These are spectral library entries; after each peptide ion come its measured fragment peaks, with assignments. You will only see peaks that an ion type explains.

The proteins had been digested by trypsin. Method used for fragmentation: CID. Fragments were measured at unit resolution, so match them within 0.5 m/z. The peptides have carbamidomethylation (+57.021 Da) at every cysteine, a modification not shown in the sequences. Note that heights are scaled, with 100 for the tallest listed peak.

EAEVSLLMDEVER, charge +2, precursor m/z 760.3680
611.32	19	b6-H2O
629.35	19	b6
647.15	58	y5
648.09	17	y5 13C
660.39	16	y11²⁺
751.07	100	precursor-H2O²⁺
778.34	75	y6
779.39	26	y6 13C
855.41	18	b8-H2O
873.35	24	b8
891.41	73	y7
892.41	50	y7 13C
1004.51	21	y8
1091.55	48	y9
1092.53	22	y9 13C
1345.59	16	b12
Assignment confidence: 0.99